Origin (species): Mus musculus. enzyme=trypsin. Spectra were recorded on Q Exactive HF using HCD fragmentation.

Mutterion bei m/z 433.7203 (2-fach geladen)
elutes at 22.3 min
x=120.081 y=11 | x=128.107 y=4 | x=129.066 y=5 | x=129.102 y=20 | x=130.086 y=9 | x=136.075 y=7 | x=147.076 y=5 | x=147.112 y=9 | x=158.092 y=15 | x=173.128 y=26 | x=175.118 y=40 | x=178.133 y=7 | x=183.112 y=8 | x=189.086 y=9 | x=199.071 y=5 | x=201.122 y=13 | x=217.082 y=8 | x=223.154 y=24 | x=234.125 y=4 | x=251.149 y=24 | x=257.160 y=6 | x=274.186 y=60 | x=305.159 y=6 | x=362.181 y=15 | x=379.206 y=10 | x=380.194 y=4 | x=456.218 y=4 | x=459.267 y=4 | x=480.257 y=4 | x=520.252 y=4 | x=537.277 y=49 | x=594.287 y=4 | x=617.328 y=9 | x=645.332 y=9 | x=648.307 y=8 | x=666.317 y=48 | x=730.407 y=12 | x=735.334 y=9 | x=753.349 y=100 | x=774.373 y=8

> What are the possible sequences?
ISEGTGFR
ID confidence: 99%
Other contenders: none found

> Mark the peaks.
120.081 is immonium F, 158.092 is y1-NH3, 173.128 is a2, 175.118 is y1, 183.112 is b2-H2O, 189.086 is internal SE-CO, 199.071 is internal SE-H2O, 201.122 is b2, 217.082 is internal SE, 305.159 is y2-NH3, 362.181 is y3-NH3, 379.206 is y3, 480.257 is y4, 520.252 is y5-NH3, 537.277 is y5, 648.307 is y6-H2O, 666.317 is y6, 735.334 is y7-H2O, 753.349 is y7

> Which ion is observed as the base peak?
The ion at m/z 753.349 is y7, corresponding to the last 7 residues (SEGTGFR), charge 1+.

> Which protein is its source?
Probable ATP-dependent RNA helicase DDX52 (Ddx52, Q8K301), residues 258 to 265.

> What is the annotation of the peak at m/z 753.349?
The peak at m/z 753.349 belongs to y7, i.e. the last 7 residues (SEGTGFR), charge 1+.